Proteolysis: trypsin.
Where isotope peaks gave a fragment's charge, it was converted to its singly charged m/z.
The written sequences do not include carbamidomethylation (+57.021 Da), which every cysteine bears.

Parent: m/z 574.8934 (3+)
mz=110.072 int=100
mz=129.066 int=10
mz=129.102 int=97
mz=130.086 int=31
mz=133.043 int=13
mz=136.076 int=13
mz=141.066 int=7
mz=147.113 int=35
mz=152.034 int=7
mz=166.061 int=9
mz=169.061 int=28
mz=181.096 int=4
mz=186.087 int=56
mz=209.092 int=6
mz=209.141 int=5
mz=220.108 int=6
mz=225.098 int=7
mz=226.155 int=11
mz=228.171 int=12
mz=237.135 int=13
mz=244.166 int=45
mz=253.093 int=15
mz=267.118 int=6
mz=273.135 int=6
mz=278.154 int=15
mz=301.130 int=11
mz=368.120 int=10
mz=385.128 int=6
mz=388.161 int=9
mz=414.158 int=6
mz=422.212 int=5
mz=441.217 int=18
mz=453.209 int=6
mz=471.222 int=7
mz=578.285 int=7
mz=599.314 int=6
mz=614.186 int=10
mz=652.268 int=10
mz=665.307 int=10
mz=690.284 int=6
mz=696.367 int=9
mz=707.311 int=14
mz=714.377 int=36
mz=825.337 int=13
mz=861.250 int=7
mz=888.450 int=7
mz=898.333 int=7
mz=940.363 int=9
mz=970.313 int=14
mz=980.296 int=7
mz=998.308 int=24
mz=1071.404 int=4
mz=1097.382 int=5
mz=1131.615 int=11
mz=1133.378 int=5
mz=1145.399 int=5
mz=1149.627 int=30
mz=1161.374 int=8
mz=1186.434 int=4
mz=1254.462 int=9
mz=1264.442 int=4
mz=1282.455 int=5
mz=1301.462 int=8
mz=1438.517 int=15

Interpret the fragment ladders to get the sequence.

Precursor m/z 574.8934, charge 3+, neutral mass 1721.658 Da.

The y-ion series, read from the C-terminus, with a start of 19.018 (water plus a proton):
y1 147.113: +128.095 = K
y2 278.154: +131.041 = M
y3 441.217: +163.063 = Y
y5 665.307: +224.090 = possibly H + S (order not shown)
y6 825.337: +160.030 = C(+57.02)
y7 940.363: +115.026 = D
y8 1071.404: +131.041 = M
y9 1186.434: +115.030 = D
y10 1301.462: +115.028 = D
y11 1438.517: +137.055 = H
Going from the last y ion to the whole peptide (MH+): 284.15 = possibly Q + R (order not shown)

b series, reading in from the N-terminus, initial value a proton (1.007):
b2 186.087: +185.080 = possibly A + N, or G + Q (order not shown)
b4 422.212: +236.125 = possibly H + V (order not shown)
b6 652.268: +230.056 = perhaps D + D
b8 898.333: +246.065 = possibly D + M (order not shown)
b10 1145.399: +247.066 = possibly C(+57.02) + S (order not shown)
b11 1282.455: +137.056 = H
From the last b ion to the whole peptide (MH+, less water): 422.20 = an unresolved gap

Given the precursor mass, the b ion at 186.087 and the y ion at 1438.517 break bonds that are 99.07 apart: V
Given the precursor mass, the b ion at 1145.399 and the y ion at 665.307 break bonds that are 87.03 apart: S

These steps get as far as [185.080 Da]VHDDMDCSHYMK, leaving the gaps open.

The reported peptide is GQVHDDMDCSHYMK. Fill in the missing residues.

185.080 = GQ (calculated 185.080)
Peptide mass: 1721.660 Da (calculated).

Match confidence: 99%
Fragment annotation: 110.072 [imm H], 129.102 [y1-H2O], 130.086 [y1-NH3], 133.043 [imm C(cam)], 136.076 [imm Y], 147.113 [y1], 169.061 [b2-NH3], 186.087 [b2], 209.141 [internal VH-CO], 225.098 [internal SH], 237.135 [internal VH], 253.093 [internal HD], 273.135 [internal HY-CO], 278.154 [y2], 301.130 [internal HY], 368.120 [internal HDD], 385.128 [internal CSH], 388.161 [internal SHY], 422.212 [b4], 441.217 [y3], 652.268 [b6], 665.307 [y5], 825.337 [y6], 898.333 [b8], 940.363 [y7], 1071.404 [y8], 1145.399 [b10], 1186.434 [y9], 1254.462 [a11], 1264.442 [b11-H2O], 1282.455 [b11], 1301.462 [y10], 1438.517 [y11]